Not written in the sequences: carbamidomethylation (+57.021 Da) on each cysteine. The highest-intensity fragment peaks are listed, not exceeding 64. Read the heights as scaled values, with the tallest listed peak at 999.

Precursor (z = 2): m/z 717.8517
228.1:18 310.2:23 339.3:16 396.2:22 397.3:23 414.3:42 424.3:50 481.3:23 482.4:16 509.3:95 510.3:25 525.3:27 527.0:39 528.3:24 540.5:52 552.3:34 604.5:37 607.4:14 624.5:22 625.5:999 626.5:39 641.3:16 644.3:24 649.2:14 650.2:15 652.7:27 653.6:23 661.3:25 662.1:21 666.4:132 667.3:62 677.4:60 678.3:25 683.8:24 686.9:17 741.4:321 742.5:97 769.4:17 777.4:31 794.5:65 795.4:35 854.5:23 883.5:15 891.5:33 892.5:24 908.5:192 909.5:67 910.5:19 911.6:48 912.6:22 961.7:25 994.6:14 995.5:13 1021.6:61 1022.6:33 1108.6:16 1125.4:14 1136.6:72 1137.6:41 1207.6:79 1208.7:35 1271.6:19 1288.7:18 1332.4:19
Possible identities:
  INADLNQNQNYK, probability 99%
Formula: C60H95N19O22; Theoretical neutral mass: 1433.6899 Da; Error: -0.7 ppm; Bond coverage: 11 of 11; Source protein: Chromosome partition protein Smc (p115, Q5ZZM9); Observed mass: 1433.689 Da; Order not fixed by the main ion series: none
Identified fragments: 310.2 -> y2, 396.2 -> b4-H2O, 397.3 -> b4-NH3, 414.3 -> b4, 424.3 -> y3, 509.3 -> b5-H2O, 552.3 -> y4, 604.5 -> y10^2, 624.5 -> b6-NH3, 641.3 -> b6, 661.3 -> y11^2, 666.4 -> y5, 667.3 -> y5 isotope, 741.4 -> a7, 769.4 -> b7, 777.4 -> y6-NH3, 794.5 -> y6, 795.4 -> y6 isotope, 883.5 -> b8, 891.5 -> y7-NH3, 908.5 -> y7, 909.5 -> y7 isotope, 994.6 -> b9-NH3, 1021.6 -> y8, 1022.6 -> y8 isotope, 1108.6 -> b10-NH3, 1136.6 -> y9, 1137.6 -> y9 isotope, 1207.6 -> y10, 1208.7 -> y10 isotope, 1271.6 -> b11-NH3, 1288.7 -> b11

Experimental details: Species in the dataset: Mesomycoplasma hyopneumoniae 232 and Mycoplasma feriruminatoris. Peptides were produced with trypsin as the protease. Acquired on LTQ Orbitrap Velos with CID. The fragment scans are low resolution (about ±0.5 m/z).